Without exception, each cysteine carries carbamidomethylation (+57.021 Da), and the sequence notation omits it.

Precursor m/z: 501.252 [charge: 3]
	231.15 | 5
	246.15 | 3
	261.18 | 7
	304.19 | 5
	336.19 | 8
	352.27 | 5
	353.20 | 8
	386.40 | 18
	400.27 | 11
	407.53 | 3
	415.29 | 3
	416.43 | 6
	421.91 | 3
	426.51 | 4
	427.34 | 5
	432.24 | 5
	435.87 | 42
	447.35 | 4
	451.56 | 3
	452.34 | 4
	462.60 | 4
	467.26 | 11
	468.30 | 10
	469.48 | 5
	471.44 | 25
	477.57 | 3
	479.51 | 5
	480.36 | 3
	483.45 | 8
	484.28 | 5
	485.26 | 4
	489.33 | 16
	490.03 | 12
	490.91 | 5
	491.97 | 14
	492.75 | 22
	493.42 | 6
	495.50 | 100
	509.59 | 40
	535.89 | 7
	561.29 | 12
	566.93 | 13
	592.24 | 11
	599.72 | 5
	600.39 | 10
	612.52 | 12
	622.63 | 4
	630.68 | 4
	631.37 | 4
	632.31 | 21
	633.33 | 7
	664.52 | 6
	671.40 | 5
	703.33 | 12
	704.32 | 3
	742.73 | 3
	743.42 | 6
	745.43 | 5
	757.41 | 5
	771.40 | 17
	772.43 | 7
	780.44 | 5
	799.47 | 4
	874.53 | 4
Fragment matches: y2 at 304.19 | y3 at 432.24 | y4 at 561.29 | y5 at 632.31 | y6 at 703.33 | b6 at 600.39 | b7 at 671.40 | b7²⁺ at 336.19 | b8 at 799.47 | b8²⁺ at 400.27 | b9²⁺ at 435.87 | b10²⁺ at 471.44 | precursor-H2O³⁺ at 495.50 | y5 M+1 at 633.33 | y6 M+1 at 704.32
Likeliest peptide: RSGDLAAQAAEQER - 99%
Calculated mass: 1500.7281 Da
Intensity explained: 42%
Bonds covered: 7 of 13
Neutral mass: 1500.734 Da

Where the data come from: Conditions of this sample: run type: standard; material: synthetic tryptic peptide pool. Peptides were fragmented with CID and the spectra were recorded on Orbitrap Fusion ETD. The fragment scans are low resolution (about ±0.5 m/z). The sample consists of synthetic peptides.